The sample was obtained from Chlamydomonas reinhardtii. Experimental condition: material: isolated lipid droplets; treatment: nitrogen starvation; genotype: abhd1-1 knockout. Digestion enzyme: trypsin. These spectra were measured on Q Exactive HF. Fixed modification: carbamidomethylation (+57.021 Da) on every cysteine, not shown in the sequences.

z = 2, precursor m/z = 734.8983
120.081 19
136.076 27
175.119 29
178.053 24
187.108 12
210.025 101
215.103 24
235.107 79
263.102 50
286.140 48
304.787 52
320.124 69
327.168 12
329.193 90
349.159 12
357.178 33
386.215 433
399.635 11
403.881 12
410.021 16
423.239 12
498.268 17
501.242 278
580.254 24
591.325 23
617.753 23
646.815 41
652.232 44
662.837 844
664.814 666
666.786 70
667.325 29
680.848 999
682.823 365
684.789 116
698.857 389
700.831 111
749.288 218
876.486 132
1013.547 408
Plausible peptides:
1. DVAAVHTLAAFTPR (probable)
Elemental formula: C66H105N19O19
Calculated mass: 1467.7834 Da
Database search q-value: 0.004
Organism: Chlamydomonas reinhardtii
Marked peaks:
| m/z | ion |
|---|---|
| 120.08 | imm F |
| 175.12 | y1 |
| 187.11 | a2 |
| 215.10 | b2 |
| 286.14 | b3 |
| 357.18 | b4 |
| 498.27 | y9-H2O²⁺ |
| 591.33 | y5 |
| 876.49 | y8 |
| 1013.55 | y9 |